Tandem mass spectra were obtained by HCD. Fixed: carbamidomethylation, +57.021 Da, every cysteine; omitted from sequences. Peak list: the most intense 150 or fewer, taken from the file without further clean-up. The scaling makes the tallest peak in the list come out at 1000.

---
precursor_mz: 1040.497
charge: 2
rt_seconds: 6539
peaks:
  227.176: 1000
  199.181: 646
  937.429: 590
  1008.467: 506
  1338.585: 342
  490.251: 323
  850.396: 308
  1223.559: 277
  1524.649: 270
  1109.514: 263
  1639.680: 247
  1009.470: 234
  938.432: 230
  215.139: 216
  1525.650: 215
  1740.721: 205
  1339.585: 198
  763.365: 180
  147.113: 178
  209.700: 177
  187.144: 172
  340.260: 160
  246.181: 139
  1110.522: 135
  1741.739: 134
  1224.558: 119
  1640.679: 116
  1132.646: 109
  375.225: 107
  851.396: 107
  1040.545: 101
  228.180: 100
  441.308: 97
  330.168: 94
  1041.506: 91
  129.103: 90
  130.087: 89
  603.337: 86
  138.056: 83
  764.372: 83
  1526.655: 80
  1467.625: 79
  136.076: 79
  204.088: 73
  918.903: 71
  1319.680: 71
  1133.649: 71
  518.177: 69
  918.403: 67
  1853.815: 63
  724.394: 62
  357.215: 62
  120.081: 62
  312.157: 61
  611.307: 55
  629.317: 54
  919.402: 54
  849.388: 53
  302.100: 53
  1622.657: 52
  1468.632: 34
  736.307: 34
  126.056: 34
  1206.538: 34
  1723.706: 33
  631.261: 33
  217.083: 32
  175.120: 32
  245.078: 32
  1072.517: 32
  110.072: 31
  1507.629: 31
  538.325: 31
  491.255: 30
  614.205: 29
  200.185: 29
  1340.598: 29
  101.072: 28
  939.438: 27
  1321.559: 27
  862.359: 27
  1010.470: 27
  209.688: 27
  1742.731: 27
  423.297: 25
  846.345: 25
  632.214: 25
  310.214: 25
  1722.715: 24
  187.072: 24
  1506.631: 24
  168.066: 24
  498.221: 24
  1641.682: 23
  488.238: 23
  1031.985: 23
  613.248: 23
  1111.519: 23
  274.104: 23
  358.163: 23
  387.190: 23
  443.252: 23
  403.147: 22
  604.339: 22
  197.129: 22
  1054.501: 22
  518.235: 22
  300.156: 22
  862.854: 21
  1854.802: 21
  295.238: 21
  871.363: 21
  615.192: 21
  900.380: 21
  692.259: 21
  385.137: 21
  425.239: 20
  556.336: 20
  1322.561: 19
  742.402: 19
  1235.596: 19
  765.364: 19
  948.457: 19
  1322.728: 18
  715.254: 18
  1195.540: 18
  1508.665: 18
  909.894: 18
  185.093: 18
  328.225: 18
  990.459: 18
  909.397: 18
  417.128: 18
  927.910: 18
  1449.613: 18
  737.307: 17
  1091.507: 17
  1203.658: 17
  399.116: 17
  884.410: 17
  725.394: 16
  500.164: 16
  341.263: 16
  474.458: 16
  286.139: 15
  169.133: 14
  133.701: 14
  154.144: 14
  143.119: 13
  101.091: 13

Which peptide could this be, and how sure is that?
  LLLTDGEDNTASSCIDEVK | 0.99

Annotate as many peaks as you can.
mz,ion
227.176,b2
199.181,a2
937.429,y8
1008.467,y9
1338.585,y12
490.251,y4
850.396,y7
1223.559,y11
1524.649,y14
1109.514,y10
1639.680,y15
1009.470,y9+i
938.432,y8+i
215.139,internal LT
1525.650,y14+i
1740.721,y16
1339.585,y12+i
763.365,y6
147.113,y1
187.144,internal LT-CO
340.260,b3
246.181,y2
1110.522,y10+i
1741.739,y16+i
1224.558,y11+i
1640.679,y15+i
375.225,y3
851.396,y7+i
228.180,b2+i
441.308,b4
330.168,internal LTD
129.103,y1-H2O
130.087,y1-NH3
603.337,y5
764.372,y6+i
1526.655,y14+2i
1467.625,y13
918.903,y17-H2O^2+i
918.403,y17-H2O^2
1853.815,y17
724.394,b7-H2O
357.215,y3-H2O
312.157,internal LTD-H2O
919.402,y17-H2O^2+2i
302.100,internal DGE
1622.657,y15-NH3
1468.632,y13+i
1206.538,y11-NH3
1723.706,y16-NH3
217.083,internal TD
245.078,internal ED
1072.517,b10
1507.629,y14-NH3
538.325,b5-H2O
491.255,y4+i
200.185,a2+i
1340.598,y12+2i
939.438,y8+2i
1321.559,y12-NH3
862.359,y16-NH3^2
1010.470,y9+2i
1742.731,y16+2i
423.297,b4-H2O
310.214,internal LLT-H2O
1722.715,y16-H2O
187.072,internal GE
1506.631,y14-H2O
1641.682,y15+2i
1031.985,precursor-NH3^2
1111.519,y10+2i
274.104,internal TDG
358.163,internal IDE
387.190,internal LTDG
443.252,internal LLTD
403.147,internal TDGE
604.339,y5+i
197.129,internal LT-H2O
1054.501,b10-H2O
862.854,y16-NH3^2+i
556.336,b5
1322.561,y12-NH3+i
742.402,b7
328.225,internal LLT
990.459,y9-H2O
417.128,internal DGED
1449.613,y13-H2O
1091.507,y10-H2O
725.394,b7-H2O+i
341.263,b3+i

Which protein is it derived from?
Calcium-activated chloride channel regulator 4 (CLCA4, Q14CN2), residues 409 to 427.

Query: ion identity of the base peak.
m/z: 227.176 | Ion: b2 | Description: the first 2 residues (LL), charge 1+

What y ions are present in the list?
y1, y2, y3, y4, y5, y6, y7, y8, y9, y10, y11, y12, y13, y14, y15, y16 and y17.